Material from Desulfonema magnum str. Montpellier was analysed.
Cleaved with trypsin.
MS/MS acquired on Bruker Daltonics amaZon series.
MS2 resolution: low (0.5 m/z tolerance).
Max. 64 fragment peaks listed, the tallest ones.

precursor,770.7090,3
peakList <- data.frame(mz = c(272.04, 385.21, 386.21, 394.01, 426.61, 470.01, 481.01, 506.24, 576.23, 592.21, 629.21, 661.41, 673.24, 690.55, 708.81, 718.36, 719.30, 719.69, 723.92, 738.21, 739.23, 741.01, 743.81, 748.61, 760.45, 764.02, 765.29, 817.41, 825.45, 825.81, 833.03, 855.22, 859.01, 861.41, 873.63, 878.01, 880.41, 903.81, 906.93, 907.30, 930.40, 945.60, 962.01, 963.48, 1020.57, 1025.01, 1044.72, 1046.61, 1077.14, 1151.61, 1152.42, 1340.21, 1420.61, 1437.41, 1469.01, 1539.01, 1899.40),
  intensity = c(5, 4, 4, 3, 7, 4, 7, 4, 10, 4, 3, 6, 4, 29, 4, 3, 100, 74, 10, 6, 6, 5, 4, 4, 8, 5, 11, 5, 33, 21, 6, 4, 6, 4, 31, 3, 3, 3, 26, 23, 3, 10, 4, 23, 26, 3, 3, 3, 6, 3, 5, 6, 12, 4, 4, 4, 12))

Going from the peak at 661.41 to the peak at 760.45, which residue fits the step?
Here the gap is 99.04, a match for valine (V) with its residue mass of 99.07.

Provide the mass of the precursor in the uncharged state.
M = (m/z − 1.00728) × 3 = 2309.105 Da.

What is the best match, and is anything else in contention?
TGIIIYVLGNDPSDDAFDEKK (99%)

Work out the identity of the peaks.
1151.61 is y_10, 576.23 is y_10++, 690.55 is y_12++, 719.30 is y_13++, 825.45 is y_15++, 906.93 is y_16++, 963.48 is y_17++, 718.36 is y_19+++, 272.04 is b_3, 385.21 is b_4, 661.41 is b_6, 760.45 is b_7, 873.63 is b_8, 930.40 is b_9, 1044.72 is b_10, 629.21 is b_12++, 386.21 is y_3-H2O, 1420.61 is y_13-NH3

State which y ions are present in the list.
y10, y12, y13, y15, y16, y17 and y19.